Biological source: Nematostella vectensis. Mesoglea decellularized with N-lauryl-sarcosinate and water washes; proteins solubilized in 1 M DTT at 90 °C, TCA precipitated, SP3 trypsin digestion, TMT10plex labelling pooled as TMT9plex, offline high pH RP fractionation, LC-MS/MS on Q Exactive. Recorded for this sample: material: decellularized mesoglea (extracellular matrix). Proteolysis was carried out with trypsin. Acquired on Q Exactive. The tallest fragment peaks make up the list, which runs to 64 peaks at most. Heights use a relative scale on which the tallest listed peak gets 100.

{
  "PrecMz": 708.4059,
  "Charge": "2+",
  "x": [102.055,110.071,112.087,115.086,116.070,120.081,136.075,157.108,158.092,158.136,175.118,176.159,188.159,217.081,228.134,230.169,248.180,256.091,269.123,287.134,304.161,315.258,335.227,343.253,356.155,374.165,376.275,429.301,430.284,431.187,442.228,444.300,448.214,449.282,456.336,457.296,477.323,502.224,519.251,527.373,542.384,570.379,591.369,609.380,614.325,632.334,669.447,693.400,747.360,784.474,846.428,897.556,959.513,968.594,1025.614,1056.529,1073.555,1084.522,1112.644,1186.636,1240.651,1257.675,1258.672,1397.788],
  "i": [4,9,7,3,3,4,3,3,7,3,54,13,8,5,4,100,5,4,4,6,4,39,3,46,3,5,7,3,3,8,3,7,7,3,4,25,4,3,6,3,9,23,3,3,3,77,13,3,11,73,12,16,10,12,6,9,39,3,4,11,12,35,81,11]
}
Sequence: (tmt)-INLVDLAGSER
ID confidence: 70%
Also possible: (tmt)-LNLVDLAGSER (confidence 20%)
Mass alone cannot separate the I and L versions.
Precursor neutral mass: 1414.797 Da
Assignments (top candidate):
175.118,y1
304.161,y2
448.214,y4
519.251,y5
632.334,y6
747.360,y7
846.428,y8
959.513,y9
1073.555,y10
343.253,b1
457.296,b2
570.379,b3
669.447,b4
784.474,b5
897.556,b6
968.594,b7
1025.614,b8
1112.644,b9
157.108,y1-H2O
158.092,y1-NH3
287.134,y2-NH3
374.165,y3-NH3
431.187,y4-NH3
502.224,y5-NH3
614.325,y6-H2O
1056.529,y10-NH3
315.258,a1
429.301,a2
542.384,a3
217.081,int(SE)
228.134,int(NL)
442.228,int(NLVD)
102.055,imm E
112.087,imm R-NH3
230.169,cleaved tag